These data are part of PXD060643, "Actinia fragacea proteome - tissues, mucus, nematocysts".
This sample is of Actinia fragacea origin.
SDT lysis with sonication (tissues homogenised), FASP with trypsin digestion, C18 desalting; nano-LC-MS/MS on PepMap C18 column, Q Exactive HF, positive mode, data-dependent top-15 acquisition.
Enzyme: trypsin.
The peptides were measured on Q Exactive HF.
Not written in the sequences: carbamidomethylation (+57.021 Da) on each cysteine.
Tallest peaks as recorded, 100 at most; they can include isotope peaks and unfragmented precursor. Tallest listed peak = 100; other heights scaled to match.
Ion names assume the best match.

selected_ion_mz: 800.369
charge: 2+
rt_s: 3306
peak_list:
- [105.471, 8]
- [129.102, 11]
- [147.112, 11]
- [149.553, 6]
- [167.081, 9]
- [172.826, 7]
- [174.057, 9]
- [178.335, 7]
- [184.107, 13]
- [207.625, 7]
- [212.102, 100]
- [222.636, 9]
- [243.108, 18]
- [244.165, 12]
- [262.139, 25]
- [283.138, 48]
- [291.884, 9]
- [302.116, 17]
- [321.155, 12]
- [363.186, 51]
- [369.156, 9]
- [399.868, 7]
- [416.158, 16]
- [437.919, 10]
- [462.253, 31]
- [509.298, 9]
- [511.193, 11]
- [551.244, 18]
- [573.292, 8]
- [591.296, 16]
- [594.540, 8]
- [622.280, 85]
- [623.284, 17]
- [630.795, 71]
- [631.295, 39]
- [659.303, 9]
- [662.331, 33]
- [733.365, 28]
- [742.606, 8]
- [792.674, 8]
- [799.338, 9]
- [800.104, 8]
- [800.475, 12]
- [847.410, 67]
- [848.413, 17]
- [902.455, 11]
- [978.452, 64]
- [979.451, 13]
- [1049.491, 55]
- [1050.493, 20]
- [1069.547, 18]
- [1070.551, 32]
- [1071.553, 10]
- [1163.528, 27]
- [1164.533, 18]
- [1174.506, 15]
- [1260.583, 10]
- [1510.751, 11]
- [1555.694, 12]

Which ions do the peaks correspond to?
129.102 → y1-18
147.112 → y1
184.107 → PN-28 internal
212.102 → PN internal
262.139 → y2
283.138 → PNA internal
363.186 → y3
462.253 → y4
551.244 → b5
591.296 → y5
622.280 → b6
623.284 → b6 13C
630.795 → y12^2+
631.295 → y12^2+ 13C
662.331 → y6
733.365 → y7
847.410 → y8
848.413 → y8 13C
978.452 → y9
979.451 → y9 13C
1049.491 → y10
1050.493 → y10 13C
1163.528 → y11
1164.533 → y11 13C
1260.583 → y12

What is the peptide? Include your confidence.
(pyro)-QDLPNAMNAAEVTDK (secure)

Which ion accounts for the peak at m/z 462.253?
Ion: y4. m/z: 462.253. Corresponds to the last 4 residues (VTDK), charge 1+.